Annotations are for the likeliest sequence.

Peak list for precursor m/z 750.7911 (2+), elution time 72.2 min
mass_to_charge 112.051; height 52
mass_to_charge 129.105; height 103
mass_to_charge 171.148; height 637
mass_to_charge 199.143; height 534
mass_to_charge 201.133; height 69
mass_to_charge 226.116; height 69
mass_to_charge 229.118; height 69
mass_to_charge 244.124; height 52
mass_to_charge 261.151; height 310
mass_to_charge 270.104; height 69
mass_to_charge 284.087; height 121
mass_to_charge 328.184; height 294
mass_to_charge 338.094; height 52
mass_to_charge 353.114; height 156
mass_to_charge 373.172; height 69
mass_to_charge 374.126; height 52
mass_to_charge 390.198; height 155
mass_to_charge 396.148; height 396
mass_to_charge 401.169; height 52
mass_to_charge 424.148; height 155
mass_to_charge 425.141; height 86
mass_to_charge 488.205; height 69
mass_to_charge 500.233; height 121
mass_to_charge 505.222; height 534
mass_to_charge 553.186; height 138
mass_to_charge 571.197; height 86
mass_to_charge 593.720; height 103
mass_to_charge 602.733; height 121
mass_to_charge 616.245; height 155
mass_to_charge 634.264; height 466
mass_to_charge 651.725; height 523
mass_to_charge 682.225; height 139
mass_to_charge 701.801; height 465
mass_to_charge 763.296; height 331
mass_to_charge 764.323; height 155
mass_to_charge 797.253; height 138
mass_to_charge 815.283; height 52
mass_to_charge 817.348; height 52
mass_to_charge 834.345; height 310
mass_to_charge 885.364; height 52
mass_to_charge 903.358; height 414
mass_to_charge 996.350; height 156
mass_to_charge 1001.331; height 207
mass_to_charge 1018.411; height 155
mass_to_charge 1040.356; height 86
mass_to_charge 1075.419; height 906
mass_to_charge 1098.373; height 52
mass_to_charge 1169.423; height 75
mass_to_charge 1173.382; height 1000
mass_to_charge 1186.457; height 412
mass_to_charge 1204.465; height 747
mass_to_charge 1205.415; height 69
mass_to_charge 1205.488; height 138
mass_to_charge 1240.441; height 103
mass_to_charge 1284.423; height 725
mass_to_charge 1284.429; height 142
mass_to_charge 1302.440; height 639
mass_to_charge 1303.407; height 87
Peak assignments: 261.15 y2 +NK, 390.20 y3 +E, 505.22 y4 +D, 634.26 y5 +E, 763.30 y6 +E, 834.35 y7 +A, 1001.33 y8 +S[+79.9663], 1173.38 y10 +GD, 1302.44 y11 +E, 651.73 y11++, 199.14 b2 +VV, 328.18 b3 +E, 500.23 b5 +GD, 996.35 b9, 1240.44 b11 +DE, 244.12 y2-NH3, 373.17 y3-NH3, 488.21 y4-NH3, 616.25 y5-H2O, 903.36 y8-H3PO4, 1018.41 y9-H3PO4, 1098.37 y9-H2O, 1075.42 y10-H3PO4, 1204.47 y11-H3PO4, 1284.43 y11-H2O, 602.73 y11-H3PO4++, 171.15 a2, 701.80 parent-H3PO4++, 229.12 int VE
Peptide call: VVEGDS[+79.9663]AEEDENK (confidence 0.99)
Modified residues: phosphorylation on S6
Chemical formula: C56H90N15O31P
Calculated monoisotopic mass: 1499.5665 Da
Share of listed intensity explained: 71%
Cleavages seen: 9 of 12
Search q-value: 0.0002
Neutral mass: 1499.568 Da
Order taken from the database: G4-D5, N12-K13

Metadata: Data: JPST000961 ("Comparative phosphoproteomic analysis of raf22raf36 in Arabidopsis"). Source organism: Arabidopsis thaliana. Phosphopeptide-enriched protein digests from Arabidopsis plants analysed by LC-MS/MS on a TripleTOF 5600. The protease here was trypsin. The mass spectrometer used for acquisition was TripleTOF 5600.